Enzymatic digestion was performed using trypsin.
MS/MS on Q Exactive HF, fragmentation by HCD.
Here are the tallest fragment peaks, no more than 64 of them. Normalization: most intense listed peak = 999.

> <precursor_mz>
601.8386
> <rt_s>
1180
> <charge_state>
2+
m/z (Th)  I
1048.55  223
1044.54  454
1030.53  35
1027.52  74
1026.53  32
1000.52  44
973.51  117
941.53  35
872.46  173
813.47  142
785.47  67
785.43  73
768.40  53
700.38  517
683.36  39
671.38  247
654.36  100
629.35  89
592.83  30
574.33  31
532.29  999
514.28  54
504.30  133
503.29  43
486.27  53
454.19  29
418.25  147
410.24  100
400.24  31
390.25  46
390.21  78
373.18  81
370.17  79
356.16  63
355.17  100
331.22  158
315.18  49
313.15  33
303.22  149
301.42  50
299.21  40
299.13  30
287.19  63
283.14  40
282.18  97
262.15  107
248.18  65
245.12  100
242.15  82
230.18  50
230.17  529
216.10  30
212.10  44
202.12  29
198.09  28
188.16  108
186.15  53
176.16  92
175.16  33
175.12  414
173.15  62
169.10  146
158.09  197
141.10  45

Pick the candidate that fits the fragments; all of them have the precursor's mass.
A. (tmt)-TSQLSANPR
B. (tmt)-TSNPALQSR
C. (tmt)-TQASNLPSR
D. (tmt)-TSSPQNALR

Choice B ((tmt)-TSNPALQSR). Totals of matched b and y ions: 5 for A, 15 for B, 5 for C and 5 for D.

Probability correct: 99%
Annotated peaks: 532.29 -> b3; 230.17 -> whole tag; 700.38 -> b5; 175.12 -> y1; 671.38 -> y6; 158.09 -> y1-NH3; 872.46 -> y8; 331.22 -> b1; 303.22 -> a1; 418.25 -> b2; 169.10 -> internal PA; 813.47 -> b6; 504.30 -> a3; 262.15 -> y2; 245.12 -> y2-NH3; 654.36 -> y6-NH3; 410.24 -> internal PALQ; 282.18 -> internal PAL; 629.35 -> b4; 242.15 -> internal LQ; 373.18 -> y3-NH3; 370.17 -> internal SNPA; 390.21 -> y3; 785.43 -> y7; 785.47 -> a6; 514.28 -> b3-H2O; 486.27 -> y4-NH3; 768.40 -> y7-NH3; 390.25 -> a2; 141.10 -> internal PA-CO; 212.10 -> internal NP; 503.29 -> y4; 283.14 -> internal NPA; 683.36 -> b5-NH3; 941.53 -> b7; 400.24 -> b2-H2O; 574.33 -> y5; 299.13 -> internal SNP; 592.83 -> precursor-H2O++; 216.10 -> internal QS; 198.09 -> internal QS-H2O